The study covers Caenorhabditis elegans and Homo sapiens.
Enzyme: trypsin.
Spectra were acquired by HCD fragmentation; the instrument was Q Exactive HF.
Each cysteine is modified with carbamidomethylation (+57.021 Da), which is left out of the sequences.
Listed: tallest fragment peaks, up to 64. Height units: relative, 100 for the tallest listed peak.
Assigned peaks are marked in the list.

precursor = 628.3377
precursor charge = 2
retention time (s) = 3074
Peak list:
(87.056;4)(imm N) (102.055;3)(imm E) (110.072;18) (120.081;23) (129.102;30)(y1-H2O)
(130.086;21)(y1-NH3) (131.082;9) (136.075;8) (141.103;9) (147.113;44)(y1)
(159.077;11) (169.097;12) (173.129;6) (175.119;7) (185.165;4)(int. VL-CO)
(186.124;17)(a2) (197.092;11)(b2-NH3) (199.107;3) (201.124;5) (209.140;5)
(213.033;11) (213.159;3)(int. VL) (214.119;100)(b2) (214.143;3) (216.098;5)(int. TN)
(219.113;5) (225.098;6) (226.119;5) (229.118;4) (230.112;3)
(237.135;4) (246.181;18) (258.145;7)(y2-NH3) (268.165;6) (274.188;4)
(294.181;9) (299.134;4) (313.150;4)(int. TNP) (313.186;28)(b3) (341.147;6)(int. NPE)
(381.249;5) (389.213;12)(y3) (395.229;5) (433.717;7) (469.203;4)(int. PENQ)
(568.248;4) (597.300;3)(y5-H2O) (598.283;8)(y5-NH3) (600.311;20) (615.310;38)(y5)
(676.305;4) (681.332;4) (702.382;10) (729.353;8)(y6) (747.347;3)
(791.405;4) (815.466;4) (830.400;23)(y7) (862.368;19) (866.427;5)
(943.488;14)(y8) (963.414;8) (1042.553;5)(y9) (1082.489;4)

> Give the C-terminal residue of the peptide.
It is lysine (K).

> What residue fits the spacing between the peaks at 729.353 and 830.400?
The difference is 101.047, which corresponds to threonine (T), residue mass 101.048.

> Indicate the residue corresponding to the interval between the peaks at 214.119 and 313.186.
Here the gap is 99.067, a match for valine (V) with its residue mass of 99.068.

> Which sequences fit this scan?
VNVLTNPENQK
Assignment confidence: 99%
Likely interfering peptide: REEGGFADTFK (2+, m/z 628.80): y2 at 294.181, y3 at 395.229, b6 at 676.305, b7 at 747.347, b8 at 862.368, b9 at 963.414